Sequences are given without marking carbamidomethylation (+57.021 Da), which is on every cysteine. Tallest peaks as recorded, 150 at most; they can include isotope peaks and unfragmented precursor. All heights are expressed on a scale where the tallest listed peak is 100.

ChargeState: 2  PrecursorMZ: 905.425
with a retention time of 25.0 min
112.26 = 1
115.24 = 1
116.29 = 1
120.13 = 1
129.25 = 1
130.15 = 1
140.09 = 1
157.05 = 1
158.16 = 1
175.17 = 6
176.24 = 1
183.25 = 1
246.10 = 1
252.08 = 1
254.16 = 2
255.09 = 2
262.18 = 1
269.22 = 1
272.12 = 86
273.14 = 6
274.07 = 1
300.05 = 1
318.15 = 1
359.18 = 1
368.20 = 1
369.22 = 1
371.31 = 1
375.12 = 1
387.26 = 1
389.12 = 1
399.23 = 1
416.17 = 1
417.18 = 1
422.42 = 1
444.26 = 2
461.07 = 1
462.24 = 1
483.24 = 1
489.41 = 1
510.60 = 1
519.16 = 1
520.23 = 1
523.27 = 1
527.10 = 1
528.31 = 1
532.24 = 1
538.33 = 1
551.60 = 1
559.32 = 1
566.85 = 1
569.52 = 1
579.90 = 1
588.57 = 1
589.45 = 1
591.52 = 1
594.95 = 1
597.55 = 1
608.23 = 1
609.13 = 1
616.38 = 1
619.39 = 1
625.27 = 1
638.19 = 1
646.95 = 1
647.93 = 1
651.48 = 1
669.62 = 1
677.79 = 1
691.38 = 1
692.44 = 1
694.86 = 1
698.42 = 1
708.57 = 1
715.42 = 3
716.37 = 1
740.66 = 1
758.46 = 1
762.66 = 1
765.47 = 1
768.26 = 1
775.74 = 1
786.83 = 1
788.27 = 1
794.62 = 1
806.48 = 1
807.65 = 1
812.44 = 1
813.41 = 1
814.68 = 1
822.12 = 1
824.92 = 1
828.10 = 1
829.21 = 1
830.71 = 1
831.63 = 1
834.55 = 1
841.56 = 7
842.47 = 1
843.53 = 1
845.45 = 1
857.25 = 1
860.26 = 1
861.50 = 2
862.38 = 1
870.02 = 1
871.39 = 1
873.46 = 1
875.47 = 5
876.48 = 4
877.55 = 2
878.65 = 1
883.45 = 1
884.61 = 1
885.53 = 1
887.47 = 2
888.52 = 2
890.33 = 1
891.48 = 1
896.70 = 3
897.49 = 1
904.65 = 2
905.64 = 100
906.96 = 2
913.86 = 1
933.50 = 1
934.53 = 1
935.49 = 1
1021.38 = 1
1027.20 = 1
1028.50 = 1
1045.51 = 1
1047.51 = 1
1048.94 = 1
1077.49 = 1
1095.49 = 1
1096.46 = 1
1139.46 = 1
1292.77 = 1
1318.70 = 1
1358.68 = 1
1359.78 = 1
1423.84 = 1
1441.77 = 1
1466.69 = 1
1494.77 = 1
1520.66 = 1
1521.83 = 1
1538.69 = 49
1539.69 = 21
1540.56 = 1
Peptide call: FSTVGGESGSADTARDPR
Probability: 0.90
Calculated mass: 1808.8289 Da; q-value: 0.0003; Order not fixed by the main ion series: F1-D12, T13-D16
Fragment ions: 272.12 (y(2)) | 1538.69 (b(16)) | 1539.69 (b(16) 13C) | 175.17 (y(1)) | 715.42 (y(6)) | 896.70 (precursor-H2O(2+)) | 254.16 (y(2)-H2O) | 716.37 (y(6) 13C)

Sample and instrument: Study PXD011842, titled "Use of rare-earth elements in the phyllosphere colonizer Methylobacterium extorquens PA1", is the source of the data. The sample was obtained from Methylorubrum extorquens PA1. Recorded for this sample: strain: PA1; material: bacterial cells. Digestion was done with trypsin. Note that the data were acquired on Orbitrap Fusion with HCD fragmentation. Low-resolution MS/MS; allow 0.5 m/z on fragment masses.